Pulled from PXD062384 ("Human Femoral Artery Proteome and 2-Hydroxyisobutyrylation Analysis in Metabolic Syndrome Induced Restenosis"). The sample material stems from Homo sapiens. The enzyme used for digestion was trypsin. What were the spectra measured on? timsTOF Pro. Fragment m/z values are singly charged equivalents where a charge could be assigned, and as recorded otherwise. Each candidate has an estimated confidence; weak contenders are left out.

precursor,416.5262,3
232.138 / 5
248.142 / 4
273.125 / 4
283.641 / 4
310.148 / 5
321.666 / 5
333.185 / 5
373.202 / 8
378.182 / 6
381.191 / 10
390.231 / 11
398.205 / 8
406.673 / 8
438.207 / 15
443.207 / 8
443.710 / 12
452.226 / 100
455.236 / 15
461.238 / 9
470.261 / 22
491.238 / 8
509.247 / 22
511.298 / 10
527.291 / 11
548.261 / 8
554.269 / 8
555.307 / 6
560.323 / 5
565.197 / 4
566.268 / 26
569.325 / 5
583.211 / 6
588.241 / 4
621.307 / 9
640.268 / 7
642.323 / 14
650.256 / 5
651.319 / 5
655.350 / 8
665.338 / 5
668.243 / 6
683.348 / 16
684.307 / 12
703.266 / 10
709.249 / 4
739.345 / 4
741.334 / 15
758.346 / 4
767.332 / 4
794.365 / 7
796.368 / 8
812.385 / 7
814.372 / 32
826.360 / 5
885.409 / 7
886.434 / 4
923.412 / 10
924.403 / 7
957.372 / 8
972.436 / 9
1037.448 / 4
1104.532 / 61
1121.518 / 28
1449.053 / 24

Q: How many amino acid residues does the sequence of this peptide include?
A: Its length is 12 residues.

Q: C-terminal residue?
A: K (lysine).

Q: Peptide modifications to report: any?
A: Yes - deamidation on N7.

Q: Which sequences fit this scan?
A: {"QFSAGDN(+0.98)HSGVK": 0.99}

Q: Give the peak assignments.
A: 248.14 -> a2, 321.67 -> y6++, 373.20 -> y4-NH3, 390.23 -> y4, 443.21 -> y9++, 527.29 -> y5, 588.24 -> b6-H2O, 642.32 -> y6, 703.27 -> b7-H2O, 739.35 -> y7-H2O, 796.37 -> y8-H2O, 814.37 -> y8, 885.41 -> y9, 972.44 -> y10

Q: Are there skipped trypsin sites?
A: No.

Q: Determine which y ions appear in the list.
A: y4, y5, y6, y8, y9 and y10.